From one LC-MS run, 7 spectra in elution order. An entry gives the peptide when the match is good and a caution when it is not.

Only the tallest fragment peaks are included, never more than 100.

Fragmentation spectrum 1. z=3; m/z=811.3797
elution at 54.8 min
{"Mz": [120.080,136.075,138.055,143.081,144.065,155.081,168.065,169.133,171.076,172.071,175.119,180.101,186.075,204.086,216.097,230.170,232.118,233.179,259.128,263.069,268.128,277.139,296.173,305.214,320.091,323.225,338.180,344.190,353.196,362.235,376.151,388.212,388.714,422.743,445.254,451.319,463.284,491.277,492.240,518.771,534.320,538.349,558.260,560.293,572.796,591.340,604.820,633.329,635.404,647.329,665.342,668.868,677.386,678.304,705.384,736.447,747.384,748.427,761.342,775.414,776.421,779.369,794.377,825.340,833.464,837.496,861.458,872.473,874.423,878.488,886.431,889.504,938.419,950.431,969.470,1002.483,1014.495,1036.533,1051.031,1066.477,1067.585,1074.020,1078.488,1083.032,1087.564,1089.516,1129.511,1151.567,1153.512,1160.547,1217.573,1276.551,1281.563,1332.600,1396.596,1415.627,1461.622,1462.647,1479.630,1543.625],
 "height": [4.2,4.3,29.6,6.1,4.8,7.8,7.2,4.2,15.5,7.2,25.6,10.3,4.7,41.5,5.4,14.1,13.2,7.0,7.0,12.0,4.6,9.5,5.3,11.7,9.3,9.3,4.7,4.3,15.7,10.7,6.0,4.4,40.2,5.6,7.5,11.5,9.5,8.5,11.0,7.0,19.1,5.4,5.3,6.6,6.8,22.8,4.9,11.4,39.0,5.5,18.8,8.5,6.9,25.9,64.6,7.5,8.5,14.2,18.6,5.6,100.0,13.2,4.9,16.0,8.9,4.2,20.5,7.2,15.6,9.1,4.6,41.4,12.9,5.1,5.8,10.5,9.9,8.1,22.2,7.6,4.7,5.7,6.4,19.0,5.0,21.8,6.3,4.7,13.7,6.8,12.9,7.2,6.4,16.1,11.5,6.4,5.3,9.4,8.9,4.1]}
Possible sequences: unidentified
Neutral mass: 2431.117 Da

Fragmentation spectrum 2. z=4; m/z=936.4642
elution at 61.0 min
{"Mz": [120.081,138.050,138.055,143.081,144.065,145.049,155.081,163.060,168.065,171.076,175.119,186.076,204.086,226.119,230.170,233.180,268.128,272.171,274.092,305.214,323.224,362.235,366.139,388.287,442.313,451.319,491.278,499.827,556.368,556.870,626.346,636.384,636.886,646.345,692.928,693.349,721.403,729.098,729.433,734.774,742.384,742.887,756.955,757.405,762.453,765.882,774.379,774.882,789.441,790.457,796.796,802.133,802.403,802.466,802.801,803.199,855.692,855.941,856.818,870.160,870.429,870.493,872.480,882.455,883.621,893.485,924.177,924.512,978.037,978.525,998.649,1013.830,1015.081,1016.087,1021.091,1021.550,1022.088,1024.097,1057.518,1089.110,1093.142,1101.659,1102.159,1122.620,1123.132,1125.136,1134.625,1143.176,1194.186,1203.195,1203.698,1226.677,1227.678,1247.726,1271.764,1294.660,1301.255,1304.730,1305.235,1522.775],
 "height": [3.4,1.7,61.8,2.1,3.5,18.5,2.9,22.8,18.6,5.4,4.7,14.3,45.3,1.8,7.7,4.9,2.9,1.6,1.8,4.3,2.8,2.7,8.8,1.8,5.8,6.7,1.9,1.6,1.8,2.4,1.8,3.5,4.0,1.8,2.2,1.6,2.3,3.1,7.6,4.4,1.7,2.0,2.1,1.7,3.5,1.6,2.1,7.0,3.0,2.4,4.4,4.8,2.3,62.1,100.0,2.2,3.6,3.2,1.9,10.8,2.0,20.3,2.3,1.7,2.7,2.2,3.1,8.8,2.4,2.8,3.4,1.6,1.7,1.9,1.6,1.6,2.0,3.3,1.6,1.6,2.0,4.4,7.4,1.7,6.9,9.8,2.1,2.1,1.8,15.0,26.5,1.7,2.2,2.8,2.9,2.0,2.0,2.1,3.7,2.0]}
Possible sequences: {"(+304.21)-N(+1540.53)VTAQIC(+57.02)IDK(+304.21)K(+304.21)": 0.90}
Modified residues: a TMTpro tag on the N-terminus, an N-glycan of composition HexNAc2Hex7 on N1, carbamidomethylation on C7, a TMTpro tag on K10 and a TMTpro tag on K11
Precursor error: -0.8 ppm
Protein's organism: Homo sapiens
Neutral mass: 3741.828 Da
Explained peaks: 138.06 oxonium HexNAc fragment; 144.07 oxonium HexNAc fragment; 168.07 oxonium HexNAc-2H2O; 186.08 oxonium HexNAc-H2O; 204.09 oxonium HexNAc; 305.21 whole tag; 366.14 oxonium HexHexNAc; 442.31 y(2)++; 451.32 y(1); 499.83 y(3)++; 556.37 y(4)++; 556.87 y(4)++ 13C; 636.38 y(5)++; 636.89 y(5)++ 13C; 692.93 y(6)++; 734.77 Y0+++; 756.96 y(7)++; 802.47 Y1+++; 802.80 Y1+++ 13C; 870.16 Y2+++; 870.49 Y2+++ 13C; 883.62 y(2); 924.18 Y3+++; 924.51 Y3+++ 13C; 998.65 y(3); 1101.66 Y0++; 1102.16 Y0++ 13C; 1203.20 Y1++; 1203.70 Y1++ 13C; 1271.76 y(5); 1304.73 Y2++; 1305.24 Y2++ 13C

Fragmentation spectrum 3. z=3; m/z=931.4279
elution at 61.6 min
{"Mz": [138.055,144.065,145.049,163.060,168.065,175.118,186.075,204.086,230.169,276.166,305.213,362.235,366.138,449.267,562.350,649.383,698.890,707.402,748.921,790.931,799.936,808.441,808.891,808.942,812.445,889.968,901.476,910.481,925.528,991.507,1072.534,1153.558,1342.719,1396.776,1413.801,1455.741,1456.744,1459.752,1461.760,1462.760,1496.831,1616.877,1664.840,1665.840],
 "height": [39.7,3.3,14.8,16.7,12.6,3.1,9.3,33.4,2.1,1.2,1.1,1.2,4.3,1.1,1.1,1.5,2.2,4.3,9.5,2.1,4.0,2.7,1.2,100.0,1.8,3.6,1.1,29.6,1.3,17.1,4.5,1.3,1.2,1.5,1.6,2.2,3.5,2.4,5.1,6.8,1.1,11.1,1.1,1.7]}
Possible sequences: {"(+304.21)-GSLSYLN(+1378.48)VTR": 0.90}
Modified residues: a TMTpro tag on the N-terminus and an N-glycan of composition HexNAc2Hex6 on N7
Precursor error: -3.1 ppm
Protein's organism: Homo sapiens
Neutral mass: 2791.262 Da
Explained peaks: 138.06 oxonium HexNAc fragment; 144.07 oxonium HexNAc fragment; 168.07 oxonium HexNAc-2H2O; 175.12 y(1); 186.08 oxonium HexNAc-H2O; 204.09 oxonium HexNAc; 276.17 y(2); 305.21 whole tag; 362.24 b(1); 366.14 oxonium HexHexNAc; 449.27 b(2); 562.35 b(3); 649.38 b(4); 707.40 Y0++; 808.94 Y1++; 812.45 b(5); 910.48 Y2++; 925.53 b(6); 991.51 Y3++; 1072.53 Y4++; 1153.56 Y5++; 1413.80 Y0; 1616.88 Y1

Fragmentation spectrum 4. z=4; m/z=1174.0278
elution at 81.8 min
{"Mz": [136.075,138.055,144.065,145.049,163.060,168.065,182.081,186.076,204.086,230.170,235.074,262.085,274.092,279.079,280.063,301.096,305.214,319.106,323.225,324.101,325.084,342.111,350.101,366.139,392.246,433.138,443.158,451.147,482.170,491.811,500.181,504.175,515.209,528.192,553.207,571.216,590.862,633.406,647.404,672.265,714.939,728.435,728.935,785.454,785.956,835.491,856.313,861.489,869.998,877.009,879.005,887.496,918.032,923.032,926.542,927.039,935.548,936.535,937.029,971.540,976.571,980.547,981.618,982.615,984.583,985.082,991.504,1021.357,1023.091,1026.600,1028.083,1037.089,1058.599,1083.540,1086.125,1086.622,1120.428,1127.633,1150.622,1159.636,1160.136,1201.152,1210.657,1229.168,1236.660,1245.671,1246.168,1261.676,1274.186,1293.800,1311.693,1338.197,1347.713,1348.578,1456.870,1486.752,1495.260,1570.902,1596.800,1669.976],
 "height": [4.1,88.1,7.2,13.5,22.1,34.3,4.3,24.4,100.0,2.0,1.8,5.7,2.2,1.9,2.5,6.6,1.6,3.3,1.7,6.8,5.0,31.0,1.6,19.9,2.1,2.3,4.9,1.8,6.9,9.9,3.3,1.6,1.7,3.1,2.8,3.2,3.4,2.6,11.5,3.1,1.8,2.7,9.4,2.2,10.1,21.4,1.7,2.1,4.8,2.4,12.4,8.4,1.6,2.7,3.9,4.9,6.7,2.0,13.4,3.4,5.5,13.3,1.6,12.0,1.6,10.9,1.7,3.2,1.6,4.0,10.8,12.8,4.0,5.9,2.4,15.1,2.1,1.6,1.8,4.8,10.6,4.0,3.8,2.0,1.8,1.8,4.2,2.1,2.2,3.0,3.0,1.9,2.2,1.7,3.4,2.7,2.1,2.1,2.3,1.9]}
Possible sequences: {"(+304.21)-STGK(+304.21)PTLYN(+1702.58)VSLVM(+15.99)SDTAGTC(+57.02)Y at M+1": 0.90}
Modified residues: a TMTpro tag on the N-terminus, a TMTpro tag on K4, an N-glycan of composition HexNAc2Hex8 on N9, oxidation on M14 and carbamidomethylation on C21
Protein's organism: Homo sapiens
Neutral mass: 4692.082 Da (M+1 peak)
Explained peaks: 136.08 immonium Y; 138.06 oxonium HexNAc fragment; 144.07 oxonium HexNAc fragment; 168.07 oxonium HexNAc-2H2O; 182.08 y(1); 186.08 oxonium HexNAc-H2O; 204.09 oxonium HexNAc; 235.07 int M(+15.99)S; 262.09 int TC(+57.02); 301.10 int GTC(+57.02)-H2O; 305.21 whole tag; 319.11 int GTC(+57.02); 324.10 y(2)-H2O; 342.11 y(2); 350.10 int M(+15.99)SD; 366.14 oxonium HexHexNAc; 392.25 b(1); 443.16 y(3); 451.15 int M(+15.99)SDT; 482.17 y(4)-H2O; 491.81 b(4)++; 500.18 y(4); 528.19 oxonium Hex2HexNAc; 553.21 y(5)-H2O; 571.22 y(5); 590.86 b(6)++; 647.40 b(7)++; 672.27 y(6); 728.94 b(8)++; 785.96 b(9)++; 835.49 b(10)++; 856.31 y(8)-H2O; 870.00 b(11)-H2O++; 879.01 b(11)++; 926.54 b(12)-H2O++; 927.04 b(12)-NH3++; 935.55 b(12)++; 976.57 b(13)-NH3++; 982.62 b(4); 985.08 b(13)++; 1021.36 y(9); 1058.60 b(14)++; 1120.43 y(10); 1150.62 b(16)-H2O++; 1159.64 b(16)++; 1160.14 b(16)++ 13C; 1201.15 b(17)-H2O++; 1236.66 b(18)-H2O++; 1245.67 b(18)++; 1246.17 b(18)++ 13C; 1274.19 b(19)++; 1293.80 b(7); 1456.87 b(8); 1495.26 Y0++; 1570.90 b(9); 1596.80 Y1++; 1669.98 b(10)

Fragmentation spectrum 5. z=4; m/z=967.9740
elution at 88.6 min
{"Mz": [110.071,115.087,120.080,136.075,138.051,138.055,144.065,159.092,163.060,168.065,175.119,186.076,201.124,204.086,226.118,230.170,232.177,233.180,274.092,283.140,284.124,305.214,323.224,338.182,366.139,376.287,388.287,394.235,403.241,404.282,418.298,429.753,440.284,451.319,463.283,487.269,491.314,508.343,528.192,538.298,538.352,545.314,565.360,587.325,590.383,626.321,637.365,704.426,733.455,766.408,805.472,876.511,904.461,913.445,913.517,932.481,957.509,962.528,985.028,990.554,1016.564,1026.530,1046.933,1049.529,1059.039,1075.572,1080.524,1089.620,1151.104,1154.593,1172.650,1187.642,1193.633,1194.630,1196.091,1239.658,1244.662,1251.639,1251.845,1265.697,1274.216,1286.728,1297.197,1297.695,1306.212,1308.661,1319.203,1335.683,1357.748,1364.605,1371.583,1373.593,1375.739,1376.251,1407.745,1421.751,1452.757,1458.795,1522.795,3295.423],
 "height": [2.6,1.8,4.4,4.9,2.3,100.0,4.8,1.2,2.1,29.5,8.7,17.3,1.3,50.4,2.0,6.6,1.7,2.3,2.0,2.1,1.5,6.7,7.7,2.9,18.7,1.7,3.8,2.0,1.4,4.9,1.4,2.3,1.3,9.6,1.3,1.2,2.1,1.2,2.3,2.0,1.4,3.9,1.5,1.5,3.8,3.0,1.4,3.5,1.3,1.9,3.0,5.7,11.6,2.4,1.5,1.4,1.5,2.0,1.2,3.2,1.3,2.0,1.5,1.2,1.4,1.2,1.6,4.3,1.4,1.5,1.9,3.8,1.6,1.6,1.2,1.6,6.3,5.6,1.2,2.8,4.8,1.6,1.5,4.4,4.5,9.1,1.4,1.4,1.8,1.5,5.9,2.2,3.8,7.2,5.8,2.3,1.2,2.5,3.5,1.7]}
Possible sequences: {"(+304.21)-VSVNTAN(+1257.45)VTLGPQLM(+15.99)EVTVYR": 0.90}
Modified residues: a TMTpro tag on the N-terminus, an N-glycan of composition HexNAc3Hex4 on N7 and oxidation on M15
Precursor error: +4.2 ppm
Protein's organism: Homo sapiens
Neutral mass: 3867.867 Da
Explained peaks: 136.08 immonium Y; 138.06 oxonium HexNAc fragment; 144.07 oxonium HexNAc fragment; 168.07 oxonium HexNAc-2H2O; 175.12 y(1); 186.08 oxonium HexNAc-H2O; 201.12 int VT; 204.09 oxonium HexNAc; 226.12 int PQ; 283.14 int GPQ; 305.21 whole tag; 338.18 y(2); 366.14 oxonium HexHexNAc; 376.29 a(1); 404.28 b(1); 491.31 b(2); 528.19 oxonium Hex2HexNAc; 538.30 y(4); 590.38 b(3); 626.32 y(10)++; 637.37 y(5); 704.43 b(4); 766.41 y(6); 805.47 b(5); 876.51 b(6); 913.45 y(7); 962.53 y(8)-CH4SO; 990.55 b(7); 1026.53 y(8); 1089.62 b(8); 1154.59 y(9); 1172.65 b(9)-H2O; 1187.64 y(10)-CH4SO; 1244.66 y(11)-CH4SO; 1251.64 y(10); 1286.73 b(10)-NH3; 1306.21 Y0++; 1308.66 y(11); 1357.75 y(12)-CH4SO; 1407.75 Y1++; 1421.75 y(12); 1458.80 y(13)-CH4SO; 1522.80 y(13)

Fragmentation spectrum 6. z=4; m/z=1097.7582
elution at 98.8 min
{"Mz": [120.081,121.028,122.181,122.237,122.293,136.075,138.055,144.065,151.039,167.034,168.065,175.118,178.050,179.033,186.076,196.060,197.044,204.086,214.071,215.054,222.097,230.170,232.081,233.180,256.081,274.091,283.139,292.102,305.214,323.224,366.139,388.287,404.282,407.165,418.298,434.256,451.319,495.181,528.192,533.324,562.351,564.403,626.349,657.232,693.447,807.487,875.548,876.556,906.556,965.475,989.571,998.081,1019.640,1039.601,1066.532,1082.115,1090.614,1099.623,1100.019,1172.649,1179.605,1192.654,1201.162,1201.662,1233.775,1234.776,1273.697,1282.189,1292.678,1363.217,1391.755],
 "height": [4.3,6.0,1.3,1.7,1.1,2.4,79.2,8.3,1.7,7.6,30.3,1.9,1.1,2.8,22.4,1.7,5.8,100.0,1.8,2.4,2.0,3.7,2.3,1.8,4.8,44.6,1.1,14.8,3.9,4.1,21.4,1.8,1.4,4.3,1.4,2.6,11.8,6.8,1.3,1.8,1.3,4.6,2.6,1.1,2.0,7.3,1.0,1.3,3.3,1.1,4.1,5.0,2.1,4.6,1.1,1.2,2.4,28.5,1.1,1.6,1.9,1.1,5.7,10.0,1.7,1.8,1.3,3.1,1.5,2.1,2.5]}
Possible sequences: {"(+304.21)-EVN(+2391.86)DTLLVNELK(+304.21) at M+1": 0.90}
Modified residues: a TMTpro tag on the N-terminus, an N-glycan of composition HexNAc5Hex4Fuc1NeuAc2 on N3 and a TMTpro tag on K12
Protein's organism: Homo sapiens
Neutral mass: 4387.004 Da (M+1 peak)
Explained peaks: 138.06 oxonium HexNAc fragment; 144.07 oxonium HexNAc fragment; 168.07 oxonium HexNAc-2H2O; 186.08 oxonium HexNAc-H2O; 204.09 oxonium HexNAc; 274.09 oxonium NeuAc-H2O; 292.10 oxonium NeuAc; 305.21 whole tag; 366.14 oxonium HexHexNAc; 434.26 b(1); 451.32 y(1); 528.19 oxonium Hex2HexNAc; 533.32 b(2); 564.40 y(2); 657.23 oxonium HexHexNAcNeuAc; 693.45 y(3); 807.49 y(4); 906.56 y(5); 998.08 Y0++; 1019.64 y(6); 1099.62 Y1++; 1172.65 Y1+Fuc++; 1201.16 Y2++; 1201.66 Y2++ 13C; 1233.78 y(8); 1234.78 y(8) 13C; 1282.19 Y3++; 1363.22 Y4++

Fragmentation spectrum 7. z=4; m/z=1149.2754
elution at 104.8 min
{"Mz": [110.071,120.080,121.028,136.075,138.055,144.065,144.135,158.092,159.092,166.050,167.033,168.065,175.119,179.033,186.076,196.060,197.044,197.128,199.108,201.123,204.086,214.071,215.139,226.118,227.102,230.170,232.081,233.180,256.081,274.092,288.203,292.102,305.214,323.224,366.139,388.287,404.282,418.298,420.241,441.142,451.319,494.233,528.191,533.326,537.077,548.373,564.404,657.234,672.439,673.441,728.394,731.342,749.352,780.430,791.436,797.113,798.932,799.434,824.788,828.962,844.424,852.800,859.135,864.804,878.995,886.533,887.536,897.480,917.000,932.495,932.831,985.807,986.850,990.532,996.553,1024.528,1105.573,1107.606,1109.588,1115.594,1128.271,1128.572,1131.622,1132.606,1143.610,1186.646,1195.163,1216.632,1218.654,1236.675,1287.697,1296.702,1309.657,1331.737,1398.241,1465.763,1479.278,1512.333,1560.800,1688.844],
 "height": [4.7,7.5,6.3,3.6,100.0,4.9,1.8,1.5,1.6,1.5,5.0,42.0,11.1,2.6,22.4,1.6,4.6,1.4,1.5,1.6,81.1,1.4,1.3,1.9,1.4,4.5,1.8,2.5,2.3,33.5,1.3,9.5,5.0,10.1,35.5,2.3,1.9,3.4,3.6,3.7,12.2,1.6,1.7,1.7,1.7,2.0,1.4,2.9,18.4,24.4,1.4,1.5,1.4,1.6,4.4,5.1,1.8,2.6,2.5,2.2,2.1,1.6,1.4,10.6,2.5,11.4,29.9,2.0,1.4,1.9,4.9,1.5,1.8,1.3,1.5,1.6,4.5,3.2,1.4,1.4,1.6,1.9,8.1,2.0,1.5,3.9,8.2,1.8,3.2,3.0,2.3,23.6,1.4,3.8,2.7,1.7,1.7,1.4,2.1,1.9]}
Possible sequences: {"(+304.21)-DLQSLEDILHQVEN(+2204.77)K(+304.21)": 0.90}
Modified residues: a TMTpro tag on the N-terminus, an N-glycan of composition HexNAc4Hex5NeuAc2 on N14 and a TMTpro tag on K15
Precursor error: -3.2 ppm
Protein's organism: Homo sapiens
Neutral mass: 4593.072 Da
Explained peaks: 110.07 immonium H; 138.06 oxonium HexNAc fragment; 144.07 oxonium HexNAc fragment; 168.07 oxonium HexNAc-2H2O; 186.08 oxonium HexNAc-H2O; 201.12 int SL; 204.09 oxonium HexNAc; 274.09 oxonium NeuAc-H2O; 292.10 oxonium NeuAc; 305.21 whole tag; 366.14 oxonium HexHexNAc; 420.24 b(1); 451.32 y(1); 494.23 int HQVE; 528.19 oxonium Hex2HexNAc; 533.33 b(2); 657.23 oxonium HexHexNAcNeuAc; 797.11 Y0+++; 798.93 b(11)++; 799.43 b(11)++ 13C; 864.80 Y1+++; 932.50 Y2+++; 932.83 Y2+++ 13C; 1105.57 b(7); 1195.16 Y0++; 1218.65 b(8); 1296.70 Y1++; 1331.74 b(9); 1398.24 Y2++; 1479.28 Y3++

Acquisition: Species: Homo sapiens. Proteins were digested with trypsin. The spectra come from Orbitrap Exploris 480, and fragmentation was by HCD.